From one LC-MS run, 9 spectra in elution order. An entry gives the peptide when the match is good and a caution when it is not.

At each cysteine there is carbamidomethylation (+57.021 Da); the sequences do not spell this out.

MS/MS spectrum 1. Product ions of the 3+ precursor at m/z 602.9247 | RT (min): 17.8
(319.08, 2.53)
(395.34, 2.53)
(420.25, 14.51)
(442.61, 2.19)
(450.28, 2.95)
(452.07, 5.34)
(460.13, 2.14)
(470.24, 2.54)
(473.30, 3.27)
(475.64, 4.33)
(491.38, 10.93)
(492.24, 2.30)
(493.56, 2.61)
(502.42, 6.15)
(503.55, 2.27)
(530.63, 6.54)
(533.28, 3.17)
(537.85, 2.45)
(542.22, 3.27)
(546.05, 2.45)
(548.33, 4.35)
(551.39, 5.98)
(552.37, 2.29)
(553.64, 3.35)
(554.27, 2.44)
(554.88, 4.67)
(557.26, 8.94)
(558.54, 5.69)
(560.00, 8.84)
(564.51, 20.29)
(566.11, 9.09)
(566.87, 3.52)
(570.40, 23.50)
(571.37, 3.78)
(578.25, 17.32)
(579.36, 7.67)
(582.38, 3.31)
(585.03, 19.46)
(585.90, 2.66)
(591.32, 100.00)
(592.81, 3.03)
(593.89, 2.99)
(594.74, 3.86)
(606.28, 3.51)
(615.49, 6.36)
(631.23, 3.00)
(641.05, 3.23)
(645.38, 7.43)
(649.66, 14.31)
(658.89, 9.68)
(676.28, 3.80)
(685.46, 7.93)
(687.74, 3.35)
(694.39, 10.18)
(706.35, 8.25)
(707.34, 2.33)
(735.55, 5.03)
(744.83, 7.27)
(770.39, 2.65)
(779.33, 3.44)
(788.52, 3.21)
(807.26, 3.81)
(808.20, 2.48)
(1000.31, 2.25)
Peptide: SRTGSES[+79.9663]SQTGASATSGR
Reliability: less likely
Lower-ranked matches: SRTGS[+79.9663]ESSQTGASATSGR, less likely; S[+79.9663]RTGSESSQTGASATSGR, less likely; SRT[+79.9663]GSESSQTGASATSGR, less likely
The doubt is over which residue is modified.
Fragment assignments, taking the likeliest candidate:
(319.08, 2.53) y3
(395.34, 2.53) ?
(420.25, 14.51) y4
(442.61, 2.19) ?
(450.28, 2.95) ?
(452.07, 5.34) ?
(460.13, 2.14) ?
(470.24, 2.54) ?
(473.30, 3.27) y5-H2O
(475.64, 4.33) ?
(491.38, 10.93) y5
(492.24, 2.30) y5 iso1
(493.56, 2.61) ?
(502.42, 6.15) b10-H3PO4²⁺
(503.55, 2.27) ?
(530.63, 6.54) ?
(533.28, 3.17) ?
(537.85, 2.45) ?
(542.22, 3.27) ?
(546.05, 2.45) ?
(548.33, 4.35) ?
(551.39, 5.98) ?
(552.37, 2.29) ?
(553.64, 3.35) ?
(554.27, 2.44) ?
(554.88, 4.67) ?
(557.26, 8.94) ?
(558.54, 5.69) ?
(560.00, 8.84) ?
(564.51, 20.29) ?
(566.11, 9.09) b12-H3PO4²⁺
(566.87, 3.52) ?
(570.40, 23.50) p-H3PO4³⁺
(571.37, 3.78) ?
(578.25, 17.32) y6
(579.36, 7.67) y6 iso1
(582.38, 3.31) ?
(585.03, 19.46) ?
(585.90, 2.66) ?
(591.32, 100.00) ?
(592.81, 3.03) ?
(593.89, 2.99) ?
(594.74, 3.86) ?
(606.28, 3.51) ?
(615.49, 6.36) ?
(631.23, 3.00) ?
(641.05, 3.23) ?
(645.38, 7.43) b14-H3PO4²⁺
(649.66, 14.31) b13-H2O²⁺ or y7
(658.89, 9.68) b13²⁺
(676.28, 3.80) ?
(685.46, 7.93) ?
(687.74, 3.35) ?
(694.39, 10.18) b14²⁺ or y14-H2O²⁺
(706.35, 8.25) y8
(707.34, 2.33) y8 iso1
(735.55, 5.03) ?
(744.83, 7.27) ?
(770.39, 2.65) ?
(779.33, 3.44) ?
(788.52, 3.21) ?
(807.26, 3.81) ?
(808.20, 2.48) ?
(1000.31, 2.25) b9

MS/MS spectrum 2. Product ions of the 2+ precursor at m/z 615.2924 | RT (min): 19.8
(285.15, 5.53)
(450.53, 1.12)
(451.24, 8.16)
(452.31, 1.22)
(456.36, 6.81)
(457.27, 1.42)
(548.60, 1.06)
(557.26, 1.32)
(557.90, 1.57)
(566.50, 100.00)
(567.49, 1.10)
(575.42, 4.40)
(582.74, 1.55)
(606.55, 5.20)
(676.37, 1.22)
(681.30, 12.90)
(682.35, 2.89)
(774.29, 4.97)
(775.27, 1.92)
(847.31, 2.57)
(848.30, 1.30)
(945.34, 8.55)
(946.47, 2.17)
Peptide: RQPS[+79.9663]PQPSPR
Reliability: almost certain
Lower-ranked matches: none in contention
Precursor error: -0.9 ppm
Fragment assignments:
(285.15, 5.53) b2
(450.53, 1.12) ?
(451.24, 8.16) b4-H3PO4
(452.31, 1.22) b4-H3PO4 iso1
(456.36, 6.81) y4
(457.27, 1.42) y4 iso1
(548.60, 1.06) ?
(557.26, 1.32) ?
(557.90, 1.57) ?
(566.50, 100.00) p-H3PO4²⁺
(567.49, 1.10) ?
(575.42, 4.40) ?
(582.74, 1.55) ?
(606.55, 5.20) ?
(676.37, 1.22) b6-H3PO4
(681.30, 12.90) y6
(682.35, 2.89) y6 iso1
(774.29, 4.97) b6
(775.27, 1.92) b6 iso1
(847.31, 2.57) y8-H3PO4
(848.30, 1.30) ?
(945.34, 8.55) y8
(946.47, 2.17) y8 iso1

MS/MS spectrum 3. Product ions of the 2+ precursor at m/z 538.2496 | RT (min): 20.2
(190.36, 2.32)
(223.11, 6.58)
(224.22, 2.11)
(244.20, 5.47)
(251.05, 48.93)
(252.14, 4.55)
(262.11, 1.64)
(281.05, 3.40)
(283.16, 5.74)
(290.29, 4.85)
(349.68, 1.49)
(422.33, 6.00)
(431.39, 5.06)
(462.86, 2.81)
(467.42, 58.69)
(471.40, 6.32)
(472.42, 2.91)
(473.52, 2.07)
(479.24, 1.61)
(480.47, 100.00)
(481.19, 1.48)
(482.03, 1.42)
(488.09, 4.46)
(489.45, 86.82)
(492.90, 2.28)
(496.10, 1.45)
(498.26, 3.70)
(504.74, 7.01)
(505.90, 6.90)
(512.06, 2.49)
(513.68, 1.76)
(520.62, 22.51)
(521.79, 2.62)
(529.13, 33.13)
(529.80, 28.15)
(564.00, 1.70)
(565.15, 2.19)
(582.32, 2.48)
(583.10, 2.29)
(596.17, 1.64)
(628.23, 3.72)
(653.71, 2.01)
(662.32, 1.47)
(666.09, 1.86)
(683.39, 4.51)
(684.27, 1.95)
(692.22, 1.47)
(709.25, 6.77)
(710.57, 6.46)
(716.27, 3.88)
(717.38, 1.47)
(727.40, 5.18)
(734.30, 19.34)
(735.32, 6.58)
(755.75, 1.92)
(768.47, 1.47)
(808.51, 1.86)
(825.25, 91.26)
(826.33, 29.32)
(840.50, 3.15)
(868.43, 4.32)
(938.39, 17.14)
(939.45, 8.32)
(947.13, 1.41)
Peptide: HLGNAATS[+79.9663]PK
Reliability: more likely than not
Lower-ranked matches: HLGNAAT[+79.9663]SPK, less likely
The doubt is over which residue is modified.
Fragment assignments, taking the likeliest candidate:
(190.36, 2.32) ?
(223.11, 6.58) a2
(224.22, 2.11) ?
(244.20, 5.47) y2
(251.05, 48.93) b2
(252.14, 4.55) ?
(262.11, 1.64) ?
(281.05, 3.40) ?
(283.16, 5.74) ?
(290.29, 4.85) ?
(349.68, 1.49) ?
(422.33, 6.00) b4
(431.39, 5.06) ?
(462.86, 2.81) ?
(467.42, 58.69) ?
(471.40, 6.32) ?
(472.42, 2.91) ?
(473.52, 2.07) ?
(479.24, 1.61) ?
(480.47, 100.00) ?
(481.19, 1.48) ?
(482.03, 1.42) ?
(488.09, 4.46) ?
(489.45, 86.82) p-H3PO4²⁺
(492.90, 2.28) ?
(496.10, 1.45) ?
(498.26, 3.70) ?
(504.74, 7.01) ?
(505.90, 6.90) ?
(512.06, 2.49) y4
(513.68, 1.76) ?
(520.62, 22.51) ?
(521.79, 2.62) ?
(529.13, 33.13) p-H2O²⁺
(529.80, 28.15) ?
(564.00, 1.70) ?
(565.15, 2.19) y5-H2O
(582.32, 2.48) ?
(583.10, 2.29) ?
(596.17, 1.64) ?
(628.23, 3.72) ?
(653.71, 2.01) ?
(662.32, 1.47) ?
(666.09, 1.86) ?
(683.39, 4.51) ?
(684.27, 1.95) ?
(692.22, 1.47) ?
(709.25, 6.77) ?
(710.57, 6.46) ?
(716.27, 3.88) ?
(717.38, 1.47) ?
(727.40, 5.18) y8-H3PO4
(734.30, 19.34) b8-H3PO4
(735.32, 6.58) b8-H3PO4 iso1
(755.75, 1.92) ?
(768.47, 1.47) ?
(808.51, 1.86) ?
(825.25, 91.26) y8
(826.33, 29.32) y8 iso1
(840.50, 3.15) y9-H3PO4
(868.43, 4.32) ?
(938.39, 17.14) y9
(939.45, 8.32) y9 iso1
(947.13, 1.41) ?

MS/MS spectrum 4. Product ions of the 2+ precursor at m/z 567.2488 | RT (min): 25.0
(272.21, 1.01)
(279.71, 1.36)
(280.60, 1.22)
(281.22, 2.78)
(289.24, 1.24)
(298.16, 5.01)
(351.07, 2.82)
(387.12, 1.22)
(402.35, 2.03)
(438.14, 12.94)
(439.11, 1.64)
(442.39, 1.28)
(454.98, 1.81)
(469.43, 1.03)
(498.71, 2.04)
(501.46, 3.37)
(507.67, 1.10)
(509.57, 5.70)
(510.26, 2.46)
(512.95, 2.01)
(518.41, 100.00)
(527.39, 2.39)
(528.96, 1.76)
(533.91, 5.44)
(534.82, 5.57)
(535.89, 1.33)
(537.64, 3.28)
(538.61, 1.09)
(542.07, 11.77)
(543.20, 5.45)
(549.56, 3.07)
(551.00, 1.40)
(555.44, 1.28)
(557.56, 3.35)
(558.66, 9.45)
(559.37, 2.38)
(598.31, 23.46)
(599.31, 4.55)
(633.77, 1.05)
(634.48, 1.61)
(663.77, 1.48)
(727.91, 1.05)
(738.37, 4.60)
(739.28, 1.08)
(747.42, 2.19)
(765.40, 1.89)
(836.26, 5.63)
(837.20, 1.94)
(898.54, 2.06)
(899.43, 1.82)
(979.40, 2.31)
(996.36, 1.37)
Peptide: HCAS[+79.9663]PVLNR
Reliability: almost certain
Lower-ranked matches: none in contention
Precursor error: -1.6 ppm
Fragment assignments:
(272.21, 1.01) ?
(279.71, 1.36) ?
(280.60, 1.22) ?
(281.22, 2.78) ?
(289.24, 1.24) ?
(298.16, 5.01) b2
(351.07, 2.82) b3-H2O
(387.12, 1.22) ?
(402.35, 2.03) y3
(438.14, 12.94) b4-H3PO4
(439.11, 1.64) b4-H3PO4 iso1
(442.39, 1.28) ?
(454.98, 1.81) ?
(469.43, 1.03) ?
(498.71, 2.04) y8²⁺
(501.46, 3.37) y4
(507.67, 1.10) ?
(509.57, 5.70) ?
(510.26, 2.46) ?
(512.95, 2.01) ?
(518.41, 100.00) p-H3PO4²⁺
(527.39, 2.39) ?
(528.96, 1.76) ?
(533.91, 5.44) ?
(534.82, 5.57) ?
(535.89, 1.33) ?
(537.64, 3.28) ?
(538.61, 1.09) ?
(542.07, 11.77) ?
(543.20, 5.45) ?
(549.56, 3.07) ?
(551.00, 1.40) ?
(555.44, 1.28) ?
(557.56, 3.35) ?
(558.66, 9.45) ?
(559.37, 2.38) ?
(598.31, 23.46) y5
(599.31, 4.55) y5 iso1
(633.77, 1.05) ?
(634.48, 1.61) ?
(663.77, 1.48) ?
(727.91, 1.05) ?
(738.37, 4.60) y7-H3PO4
(739.28, 1.08) y7-H3PO4 iso1
(747.42, 2.19) ?
(765.40, 1.89) ?
(836.26, 5.63) y7
(837.20, 1.94) y7 iso1
(898.54, 2.06) y8-H3PO4
(899.43, 1.82) ?
(979.40, 2.31) y8-NH3
(996.36, 1.37) ?

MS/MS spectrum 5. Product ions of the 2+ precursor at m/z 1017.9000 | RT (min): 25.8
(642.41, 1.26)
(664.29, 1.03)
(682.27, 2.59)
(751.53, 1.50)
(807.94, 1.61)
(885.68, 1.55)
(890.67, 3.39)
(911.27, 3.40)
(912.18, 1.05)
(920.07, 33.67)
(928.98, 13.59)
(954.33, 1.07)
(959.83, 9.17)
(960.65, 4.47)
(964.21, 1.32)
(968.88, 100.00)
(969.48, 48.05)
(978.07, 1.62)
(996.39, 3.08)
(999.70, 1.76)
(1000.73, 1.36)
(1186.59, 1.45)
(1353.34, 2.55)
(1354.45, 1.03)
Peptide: SRS[+79.9663]RDS[+79.9663]GDENEPIQER
Reliability: about even
Lower-ranked matches: S[+79.9663]RSRDS[+79.9663]GDENEPIQER, less likely; S[+79.9663]RS[+79.9663]RDSGDENEPIQER, less likely
The doubt is over which residue is modified.
Fragment assignments, taking the likeliest candidate:
(642.41, 1.26) y5
(664.29, 1.03) b5-H2O
(682.27, 2.59) b5
(751.53, 1.50) ?
(807.94, 1.61) ?
(885.68, 1.55) ?
(890.67, 3.39) ?
(911.27, 3.40) ?
(912.18, 1.05) ?
(920.07, 33.67) ?
(928.98, 13.59) ?
(954.33, 1.07) ?
(959.83, 9.17) ?
(960.65, 4.47) ?
(964.21, 1.32) ?
(968.88, 100.00) p-H3PO4²⁺
(969.48, 48.05) ?
(978.07, 1.62) ?
(996.39, 3.08) y8-H2O
(999.70, 1.76) ?
(1000.73, 1.36) ?
(1186.59, 1.45) ?
(1353.34, 2.55) ?
(1354.45, 1.03) ?

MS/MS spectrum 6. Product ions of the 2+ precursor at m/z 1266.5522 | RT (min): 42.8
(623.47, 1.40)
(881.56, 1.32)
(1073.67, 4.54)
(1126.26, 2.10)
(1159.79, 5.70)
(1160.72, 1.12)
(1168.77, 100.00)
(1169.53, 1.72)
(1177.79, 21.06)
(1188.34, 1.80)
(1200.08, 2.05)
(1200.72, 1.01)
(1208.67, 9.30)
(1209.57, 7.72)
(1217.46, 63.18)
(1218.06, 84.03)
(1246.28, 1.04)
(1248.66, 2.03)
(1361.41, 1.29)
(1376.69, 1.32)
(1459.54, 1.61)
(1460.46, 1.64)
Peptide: LQRPKEES[+79.9663]S[+79.9663]EDENEVSNILR
Reliability: highly likely
Lower-ranked matches: none in contention
Precursor error: -1.7 ppm
Fragment assignments:
(623.47, 1.40) b5
(881.56, 1.32) b7
(1073.67, 4.54) y9
(1126.26, 2.10) ?
(1159.79, 5.70) ?
(1160.72, 1.12) ?
(1168.77, 100.00) ?
(1169.53, 1.72) ?
(1177.79, 21.06) ?
(1188.34, 1.80) ?
(1200.08, 2.05) ?
(1200.72, 1.01) ?
(1208.67, 9.30) ?
(1209.57, 7.72) ?
(1217.46, 63.18) ?
(1218.06, 84.03) p-H3PO4²⁺
(1246.28, 1.04) ?
(1248.66, 2.03) ?
(1361.41, 1.29) ?
(1376.69, 1.32) ?
(1459.54, 1.61) b11
(1460.46, 1.64) b11 iso1

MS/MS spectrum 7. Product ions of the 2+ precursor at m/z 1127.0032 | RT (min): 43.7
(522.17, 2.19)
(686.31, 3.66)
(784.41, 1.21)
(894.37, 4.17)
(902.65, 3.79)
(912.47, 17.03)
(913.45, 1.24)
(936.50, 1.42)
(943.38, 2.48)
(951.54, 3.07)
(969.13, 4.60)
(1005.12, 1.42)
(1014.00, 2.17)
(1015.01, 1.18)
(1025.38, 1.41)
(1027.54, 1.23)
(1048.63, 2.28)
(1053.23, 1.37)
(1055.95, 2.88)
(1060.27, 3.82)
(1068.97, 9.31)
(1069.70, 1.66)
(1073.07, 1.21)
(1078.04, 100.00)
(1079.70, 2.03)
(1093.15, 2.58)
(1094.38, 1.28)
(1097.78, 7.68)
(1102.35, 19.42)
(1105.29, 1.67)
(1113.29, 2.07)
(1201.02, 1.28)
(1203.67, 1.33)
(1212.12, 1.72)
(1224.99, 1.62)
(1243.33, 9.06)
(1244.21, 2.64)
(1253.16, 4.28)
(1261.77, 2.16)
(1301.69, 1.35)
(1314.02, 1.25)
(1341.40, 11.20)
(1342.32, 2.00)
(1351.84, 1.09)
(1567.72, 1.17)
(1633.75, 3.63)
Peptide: S[+79.9663]ISHDSVFCLDPEPEKGAGK
Reliability: about even
Lower-ranked matches: SIS[+79.9663]HDSVFCLDPEPEKGAGK, less likely
The doubt is over which residue is modified.
Fragment assignments, taking the likeliest candidate:
(522.17, 2.19) b5-H3PO4
(686.31, 3.66) y7
(784.41, 1.21) ?
(894.37, 4.17) y9-H2O
(902.65, 3.79) ?
(912.47, 17.03) y9
(913.45, 1.24) y9 iso1
(936.50, 1.42) ?
(943.38, 2.48) y17²⁺
(951.54, 3.07) ?
(969.13, 4.60) ?
(1005.12, 1.42) ?
(1014.00, 2.17) ?
(1015.01, 1.18) ?
(1025.38, 1.41) ?
(1027.54, 1.23) ?
(1048.63, 2.28) ?
(1053.23, 1.37) ?
(1055.95, 2.88) ?
(1060.27, 3.82) ?
(1068.97, 9.31) ?
(1069.70, 1.66) ?
(1073.07, 1.21) ?
(1078.04, 100.00) p-H3PO4²⁺
(1079.70, 2.03) ?
(1093.15, 2.58) ?
(1094.38, 1.28) ?
(1097.78, 7.68) ?
(1102.35, 19.42) ?
(1105.29, 1.67) ?
(1113.29, 2.07) b9
(1201.02, 1.28) ?
(1203.67, 1.33) ?
(1212.12, 1.72) ?
(1224.99, 1.62) ?
(1243.33, 9.06) b11-H3PO4
(1244.21, 2.64) b11-H3PO4 iso1
(1253.16, 4.28) ?
(1261.77, 2.16) ?
(1301.69, 1.35) ?
(1314.02, 1.25) ?
(1341.40, 11.20) b11
(1342.32, 2.00) b11 iso1
(1351.84, 1.09) ?
(1567.72, 1.17) ?
(1633.75, 3.63) y15

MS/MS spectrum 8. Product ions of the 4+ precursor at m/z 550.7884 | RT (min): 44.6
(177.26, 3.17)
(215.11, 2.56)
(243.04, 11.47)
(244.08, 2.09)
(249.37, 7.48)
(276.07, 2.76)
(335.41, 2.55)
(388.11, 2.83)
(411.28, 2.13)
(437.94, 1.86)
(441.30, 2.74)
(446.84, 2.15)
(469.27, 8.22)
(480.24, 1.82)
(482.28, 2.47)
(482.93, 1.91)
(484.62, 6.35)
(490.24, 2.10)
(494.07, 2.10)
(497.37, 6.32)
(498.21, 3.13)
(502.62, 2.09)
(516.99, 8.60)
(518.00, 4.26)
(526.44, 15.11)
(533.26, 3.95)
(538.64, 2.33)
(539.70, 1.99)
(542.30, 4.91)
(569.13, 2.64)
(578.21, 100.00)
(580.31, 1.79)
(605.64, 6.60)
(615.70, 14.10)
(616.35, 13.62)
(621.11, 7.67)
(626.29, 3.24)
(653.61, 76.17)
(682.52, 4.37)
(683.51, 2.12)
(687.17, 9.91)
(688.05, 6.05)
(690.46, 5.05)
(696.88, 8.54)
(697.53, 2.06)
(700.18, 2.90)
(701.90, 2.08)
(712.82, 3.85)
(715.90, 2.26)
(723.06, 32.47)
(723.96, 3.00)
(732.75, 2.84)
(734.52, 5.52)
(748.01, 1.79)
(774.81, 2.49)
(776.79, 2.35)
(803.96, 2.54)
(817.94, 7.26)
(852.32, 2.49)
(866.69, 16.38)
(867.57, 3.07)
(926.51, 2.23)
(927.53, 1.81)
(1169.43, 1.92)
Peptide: IELLPSRPYVPCPT[+79.9663]PPRK
Reliability: about even
Lower-ranked matches: IELLPSRPY[+79.9663]VPCPTPPRK, less likely; IELLPS[+79.9663]RPYVPCPTPPRK, less likely
The doubt is over which residue is modified.
Fragment assignments, taking the likeliest candidate:
(177.26, 3.17) ?
(215.11, 2.56) a2
(243.04, 11.47) b2
(244.08, 2.09) ?
(249.37, 7.48) ?
(276.07, 2.76) ?
(335.41, 2.55) ?
(388.11, 2.83) ?
(411.28, 2.13) ?
(437.94, 1.86) ?
(441.30, 2.74) ?
(446.84, 2.15) ?
(469.27, 8.22) b4
(480.24, 1.82) ?
(482.28, 2.47) ?
(482.93, 1.91) ?
(484.62, 6.35) ?
(490.24, 2.10) ?
(494.07, 2.10) ?
(497.37, 6.32) y4
(498.21, 3.13) ?
(502.62, 2.09) ?
(516.99, 8.60) y8²⁺ or y12³⁺
(518.00, 4.26) ?
(526.44, 15.11) ?
(533.26, 3.95) ?
(538.64, 2.33) ?
(539.70, 1.99) ?
(542.30, 4.91) ?
(569.13, 2.64) ?
(578.21, 100.00) y14³⁺
(580.31, 1.79) y5-H3PO4
(605.64, 6.60) ?
(615.70, 14.10) y15³⁺
(616.35, 13.62) ?
(621.11, 7.67) ?
(626.29, 3.24) ?
(653.61, 76.17) y16³⁺ or b6
(682.52, 4.37) ?
(683.51, 2.12) ?
(687.17, 9.91) ?
(688.05, 6.05) ?
(690.46, 5.05) ?
(696.88, 8.54) ?
(697.53, 2.06) ?
(700.18, 2.90) ?
(701.90, 2.08) ?
(712.82, 3.85) ?
(715.90, 2.26) ?
(723.06, 32.47) ?
(723.96, 3.00) ?
(732.75, 2.84) ?
(734.52, 5.52) ?
(748.01, 1.79) ?
(774.81, 2.49) ?
(776.79, 2.35) ?
(803.96, 2.54) ?
(817.94, 7.26) ?
(852.32, 2.49) ?
(866.69, 16.38) y14²⁺
(867.57, 3.07) ?
(926.51, 2.23) ?
(927.53, 1.81) ?
(1169.43, 1.92) ?

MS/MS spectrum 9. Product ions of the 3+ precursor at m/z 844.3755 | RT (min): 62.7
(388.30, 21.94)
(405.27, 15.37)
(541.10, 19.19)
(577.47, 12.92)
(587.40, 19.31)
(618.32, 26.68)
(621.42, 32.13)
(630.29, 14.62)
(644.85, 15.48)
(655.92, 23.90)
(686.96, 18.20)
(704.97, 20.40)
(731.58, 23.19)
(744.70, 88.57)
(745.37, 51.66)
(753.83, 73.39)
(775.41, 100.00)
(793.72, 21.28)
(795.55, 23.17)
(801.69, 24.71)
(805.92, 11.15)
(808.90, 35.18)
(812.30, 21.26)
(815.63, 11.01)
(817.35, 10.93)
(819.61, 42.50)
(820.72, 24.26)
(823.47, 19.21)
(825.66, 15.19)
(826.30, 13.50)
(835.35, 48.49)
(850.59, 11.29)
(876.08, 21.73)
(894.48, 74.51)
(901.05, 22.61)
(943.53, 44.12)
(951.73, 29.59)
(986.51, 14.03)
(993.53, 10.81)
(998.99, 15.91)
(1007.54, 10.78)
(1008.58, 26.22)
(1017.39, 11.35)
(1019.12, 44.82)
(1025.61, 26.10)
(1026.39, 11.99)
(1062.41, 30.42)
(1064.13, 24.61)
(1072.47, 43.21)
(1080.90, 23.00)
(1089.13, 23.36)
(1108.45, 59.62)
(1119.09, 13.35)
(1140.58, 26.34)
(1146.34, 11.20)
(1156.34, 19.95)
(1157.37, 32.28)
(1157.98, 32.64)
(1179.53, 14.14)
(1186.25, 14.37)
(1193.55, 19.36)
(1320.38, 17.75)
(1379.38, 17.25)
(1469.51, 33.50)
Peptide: KRQSSES[+79.9663]DIES[+79.9663]VMYTIEAVAK
Reliability: less likely
Lower-ranked matches: KRQSS[+79.9663]ESDIES[+79.9663]VMYTIEAVAK, less likely; KRQS[+79.9663]SESDIES[+79.9663]VMYTIEAVAK, less likely; KRQS[+79.9663]SES[+79.9663]DIESVMYTIEAVAK, less likely
The doubt is over which residue is modified.
Fragment assignments, taking the likeliest candidate:
(388.30, 21.94) y4
(405.27, 15.37) ?
(541.10, 19.19) ?
(577.47, 12.92) ?
(587.40, 19.31) b5
(618.32, 26.68) ?
(621.42, 32.13) ?
(630.29, 14.62) y6
(644.85, 15.48) ?
(655.92, 23.90) ?
(686.96, 18.20) ?
(704.97, 20.40) ?
(731.58, 23.19) y7
(744.70, 88.57) ?
(745.37, 51.66) ?
(753.83, 73.39) b12²⁺
(775.41, 100.00) ?
(793.72, 21.28) ?
(795.55, 23.17) ?
(801.69, 24.71) ?
(805.92, 11.15) ?
(808.90, 35.18) ?
(812.30, 21.26) ?
(815.63, 11.01) ?
(817.35, 10.93) ?
(819.61, 42.50) b13²⁺
(820.72, 24.26) ?
(823.47, 19.21) ?
(825.66, 15.19) ?
(826.30, 13.50) ?
(835.35, 48.49) ?
(850.59, 11.29) ?
(876.08, 21.73) ?
(894.48, 74.51) y8
(901.05, 22.61) b14²⁺
(943.53, 44.12) ?
(951.73, 29.59) b15²⁺
(986.51, 14.03) ?
(993.53, 10.81) ?
(998.99, 15.91) b16-H2O²⁺
(1007.54, 10.78) y9-H2O or y17-H2O²⁺
(1008.58, 26.22) ?
(1017.39, 11.35) ?
(1019.12, 44.82) ?
(1025.61, 26.10) y9
(1026.39, 11.99) ?
(1062.41, 30.42) ?
(1064.13, 24.61) ?
(1072.47, 43.21) b17²⁺
(1080.90, 23.00) ?
(1089.13, 23.36) ?
(1108.45, 59.62) b18²⁺ or b19-H3PO4²⁺
(1119.09, 13.35) ?
(1140.58, 26.34) ?
(1146.34, 11.20) ?
(1156.34, 19.95) ?
(1157.37, 32.28) ?
(1157.98, 32.64) b19²⁺
(1179.53, 14.14) ?
(1186.25, 14.37) ?
(1193.55, 19.36) ?
(1320.38, 17.75) ?
(1379.38, 17.25) ?
(1469.51, 33.50) ?

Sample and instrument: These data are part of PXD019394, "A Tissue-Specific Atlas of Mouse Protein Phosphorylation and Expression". The sample material stems from Mus musculus. Part of a tissue atlas of mouse protein expression and phosphorylation across nine tissues. These runs hold brain protein expression profiled by GeLC-MS, with 12 gel slices, and testis phosphoproteome profiled by SCX fractionation and IMAC enrichment, with 12 fractions each injected twice. Sample details: run type: fraction series; material: testis; extract: phosphopeptides, SCX-IMAC enrichment; fraction: 11. Digestion of the proteins employed trypsin. Acquired on LTQ Orbitrap with CID. Fragment m/z values are accurate only to about 0.5.